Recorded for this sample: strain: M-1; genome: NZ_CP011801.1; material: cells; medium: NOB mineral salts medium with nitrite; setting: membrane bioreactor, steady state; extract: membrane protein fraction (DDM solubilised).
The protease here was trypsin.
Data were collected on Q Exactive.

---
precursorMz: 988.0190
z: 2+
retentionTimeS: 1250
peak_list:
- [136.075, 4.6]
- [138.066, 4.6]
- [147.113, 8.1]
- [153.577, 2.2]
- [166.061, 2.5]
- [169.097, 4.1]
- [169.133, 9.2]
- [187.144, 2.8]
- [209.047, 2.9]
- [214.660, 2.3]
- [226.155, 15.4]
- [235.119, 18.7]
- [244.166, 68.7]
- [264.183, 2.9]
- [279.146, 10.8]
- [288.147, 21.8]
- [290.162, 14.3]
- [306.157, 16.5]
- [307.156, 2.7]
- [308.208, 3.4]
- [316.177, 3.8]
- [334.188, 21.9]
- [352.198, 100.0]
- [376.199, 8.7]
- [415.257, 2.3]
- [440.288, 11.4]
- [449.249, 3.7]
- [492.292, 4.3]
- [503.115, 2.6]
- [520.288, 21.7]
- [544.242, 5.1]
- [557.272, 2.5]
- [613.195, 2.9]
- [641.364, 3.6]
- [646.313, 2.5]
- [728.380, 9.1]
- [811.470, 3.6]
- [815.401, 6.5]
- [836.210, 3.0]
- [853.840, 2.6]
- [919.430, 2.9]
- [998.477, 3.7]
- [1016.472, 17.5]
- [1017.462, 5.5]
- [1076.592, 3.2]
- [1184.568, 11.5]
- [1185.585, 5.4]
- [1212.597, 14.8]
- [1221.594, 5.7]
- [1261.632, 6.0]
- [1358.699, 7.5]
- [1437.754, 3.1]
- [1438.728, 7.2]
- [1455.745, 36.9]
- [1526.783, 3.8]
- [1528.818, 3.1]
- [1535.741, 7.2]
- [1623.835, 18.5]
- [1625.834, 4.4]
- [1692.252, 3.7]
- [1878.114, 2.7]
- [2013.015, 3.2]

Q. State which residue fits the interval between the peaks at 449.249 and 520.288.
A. The peaks are 71.039 apart, matching alanine (A) with residue mass 71.037.

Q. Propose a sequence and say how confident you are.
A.
1. TIHPAPPGEYTGLSNPVPK (prob. 99%)

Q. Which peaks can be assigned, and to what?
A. y1 at 147.113, y2 at 244.166, y4 at 440.288, y6 at 641.364, y8 at 811.470, y12 at 1261.632, y13 at 1358.699, y14 at 1455.745, y14^2+ at 728.380, y15 at 1526.783, y16 at 1623.835, b3 at 352.198, b4 at 449.249, b5 at 520.288, b12 at 1221.594, b15 at 1535.741, y2-H2O at 226.155, y14-H2O at 1437.754, y14-NH3 at 1438.728, b3-H2O at 334.188, a2 at 187.144, a5 at 492.292, internal PA at 169.097, internal HP at 235.119, internal HPA at 306.157, internal PPGEY at 544.242, imm. Y at 136.075

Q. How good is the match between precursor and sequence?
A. Expected m/z 988.0178; deviation +1.2 ppm.

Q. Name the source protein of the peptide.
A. Putative Cytochrome c (NITMOv2_0739, A0A0K2G8B3), residues 113 to 131.

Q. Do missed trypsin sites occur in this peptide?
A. There are none.

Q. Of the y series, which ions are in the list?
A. y1, y2, y4, y6, y8, y12, y13, y14, y15 and y16.